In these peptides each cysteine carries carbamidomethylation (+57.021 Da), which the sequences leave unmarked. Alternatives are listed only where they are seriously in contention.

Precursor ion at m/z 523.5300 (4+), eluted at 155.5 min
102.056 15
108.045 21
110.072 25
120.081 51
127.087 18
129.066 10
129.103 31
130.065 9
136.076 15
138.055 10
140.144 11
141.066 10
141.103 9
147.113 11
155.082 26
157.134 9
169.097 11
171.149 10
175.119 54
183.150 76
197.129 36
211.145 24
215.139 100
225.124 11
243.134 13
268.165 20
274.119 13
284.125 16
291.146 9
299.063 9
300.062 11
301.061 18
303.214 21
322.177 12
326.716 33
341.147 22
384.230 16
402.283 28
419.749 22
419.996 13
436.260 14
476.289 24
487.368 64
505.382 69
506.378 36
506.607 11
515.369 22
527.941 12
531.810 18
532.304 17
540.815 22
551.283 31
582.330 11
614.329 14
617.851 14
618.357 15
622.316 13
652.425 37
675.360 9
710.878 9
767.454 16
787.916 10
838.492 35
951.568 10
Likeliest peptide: ELPLGPADAM[+15.9949]ELADHLVKR
Reliability: very high, 99%
Modifications: oxidation on M10
Formula: C91H151N25O29S
Precursor mass error: +3.8 ppm
Bond coverage: 12 of 18
Protein match: Integrator complex subunit 1 (INTS1, Q8N201)
Protein's organism: Homo sapiens
Peaks accounted for:
ion	m/z
y1	175.119
y2	303.214
y3	402.283
y4	515.369
y5	652.425
y5 2+	326.716
y6	767.454
y6 2+	384.230
y7	838.492
y7 2+	419.749
y8	951.568
y8 2+	476.289
y9 2+	540.815
y10 2+	614.329
y14 3+	527.941
b2	243.134
y9-H2O 2+	531.810
y9-NH3 2+	532.304
y10-CH4SO 2+	582.330
b2-H2O	225.124
b3-H2O	322.177
a1	102.056
a2	215.139
internal-GP-CO	127.087
internal-PA-CO	141.103
internal-GP	155.082
internal-PA	169.097
internal-LP-CO	183.150
internal-LP	211.145
internal-PLG	268.165
internal-PAD	284.125
internal-GPAD	341.147
internal-PLGPAD	551.283
Imm-H	110.072

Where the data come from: The sample was sourced from Homo sapiens. Conditions of this sample: material: peripheral blood mononuclear cells; treatment: inflammatory stimulation; extract: nuclear proteins; method: Q Exactive LC-MS/MS. Enzyme used for proteolysis: trypsin. Fragmentation method: HCD.